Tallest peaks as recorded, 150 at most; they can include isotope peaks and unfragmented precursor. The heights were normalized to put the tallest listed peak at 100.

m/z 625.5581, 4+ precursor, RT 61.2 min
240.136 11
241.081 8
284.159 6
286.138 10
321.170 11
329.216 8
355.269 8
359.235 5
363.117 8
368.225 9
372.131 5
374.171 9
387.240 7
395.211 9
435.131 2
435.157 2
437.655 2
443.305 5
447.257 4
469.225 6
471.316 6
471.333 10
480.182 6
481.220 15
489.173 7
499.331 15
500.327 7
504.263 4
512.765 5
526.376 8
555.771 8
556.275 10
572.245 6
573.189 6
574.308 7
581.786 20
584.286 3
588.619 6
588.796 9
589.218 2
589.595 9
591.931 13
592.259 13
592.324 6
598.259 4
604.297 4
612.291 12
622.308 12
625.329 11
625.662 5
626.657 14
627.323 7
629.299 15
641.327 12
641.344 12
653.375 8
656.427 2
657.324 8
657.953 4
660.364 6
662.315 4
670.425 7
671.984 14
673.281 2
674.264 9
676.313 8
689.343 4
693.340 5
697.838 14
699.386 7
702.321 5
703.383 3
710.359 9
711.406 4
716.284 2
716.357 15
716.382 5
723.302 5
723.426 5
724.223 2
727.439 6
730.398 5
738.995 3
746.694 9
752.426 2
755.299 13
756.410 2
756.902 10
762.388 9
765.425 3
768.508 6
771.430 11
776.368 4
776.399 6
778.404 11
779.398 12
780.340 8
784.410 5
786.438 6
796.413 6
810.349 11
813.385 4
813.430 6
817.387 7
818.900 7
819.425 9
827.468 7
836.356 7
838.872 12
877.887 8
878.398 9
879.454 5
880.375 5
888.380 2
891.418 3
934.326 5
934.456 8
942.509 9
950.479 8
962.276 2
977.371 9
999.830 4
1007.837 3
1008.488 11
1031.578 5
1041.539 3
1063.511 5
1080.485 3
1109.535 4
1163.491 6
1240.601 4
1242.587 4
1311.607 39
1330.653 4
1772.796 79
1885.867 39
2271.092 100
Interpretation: DIGSLKLPGC[Carbamidomethyl]FAMTETHHGSNVK
Match probability: 99%
Modified residues: carbamidomethylation on C10
Calculated monoisotopic mass: 2498.2046 Da
Matched intensity: 33%
Cleavages seen: 14 of 22
Neutral mass: 2498.203 Da
Peaks accounted for: {"286.138": "b3", "321.170": "y6^2", "329.216": "SLK internal", "355.269": "LKL internal", "447.257": "y4", "512.765": "b10-NH3^2", "629.299": "y17^3", "641.344": "y6", "671.984": "y18^3", "727.439": "b7", "778.404": "y7", "877.887": "y16-H2O^2", "879.454": "y8", "1008.488": "y9", "1041.539": "b10", "1109.535": "y10", "1240.601": "y11", "1311.607": "y12", "1772.796": "y16", "1885.867": "y17", "2271.092": "y21"}

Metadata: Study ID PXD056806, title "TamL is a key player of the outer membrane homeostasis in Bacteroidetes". The analysed material came from Flavobacterium johnsoniae. Proteins were digested with trypsin. Spectra were acquired on timsTOF Pro.